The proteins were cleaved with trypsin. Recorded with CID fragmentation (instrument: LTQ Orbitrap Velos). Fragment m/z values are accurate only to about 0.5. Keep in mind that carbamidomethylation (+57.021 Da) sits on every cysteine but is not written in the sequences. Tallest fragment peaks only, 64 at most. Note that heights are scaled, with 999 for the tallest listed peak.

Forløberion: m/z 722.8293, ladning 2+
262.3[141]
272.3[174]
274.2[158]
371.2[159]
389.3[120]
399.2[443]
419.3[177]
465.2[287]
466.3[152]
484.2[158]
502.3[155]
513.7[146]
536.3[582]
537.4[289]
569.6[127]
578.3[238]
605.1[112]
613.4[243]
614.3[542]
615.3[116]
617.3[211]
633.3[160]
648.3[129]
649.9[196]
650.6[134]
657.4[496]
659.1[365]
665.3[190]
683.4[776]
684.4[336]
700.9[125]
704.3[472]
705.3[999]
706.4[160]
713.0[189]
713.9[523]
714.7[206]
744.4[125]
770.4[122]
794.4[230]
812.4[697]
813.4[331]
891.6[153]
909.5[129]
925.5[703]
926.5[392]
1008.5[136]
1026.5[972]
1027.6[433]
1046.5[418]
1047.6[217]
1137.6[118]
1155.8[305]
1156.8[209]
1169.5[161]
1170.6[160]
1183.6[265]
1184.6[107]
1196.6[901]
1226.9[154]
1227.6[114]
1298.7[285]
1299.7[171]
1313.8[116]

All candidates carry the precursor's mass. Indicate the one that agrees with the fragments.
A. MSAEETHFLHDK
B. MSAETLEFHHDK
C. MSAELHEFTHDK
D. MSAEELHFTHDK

Selected: B, MSAETLEFHHDK.

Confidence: 99%
Assigned peaks:
* 262.3 = y2
* 399.2 = y3
* 419.3 = b4
* 502.3 = b5-18
* 536.3 = y4
* 578.3 = y9^2+
* 614.3 = y10^2+
* 633.3 = b6
* 649.9 = b11^2+
* 657.4 = y11^2+
* 665.3 = y5-18
* 683.4 = y5
* 684.4 = y5 isotope
* 713.9 = p-18^2+
* 744.4 = b7-18
* 794.4 = y6-18
* 812.4 = y6
* 813.4 = y6 isotope
* 909.5 = b8
* 925.5 = y7
* 926.5 = y7 isotope
* 1008.5 = y8-18
* 1026.5 = y8
* 1027.6 = y8 isotope
* 1046.5 = b9
* 1047.6 = b9 isotope
* 1137.6 = y9-18
* 1183.6 = b10
* 1184.6 = b10 isotope
* 1298.7 = b11
* 1299.7 = b11 isotope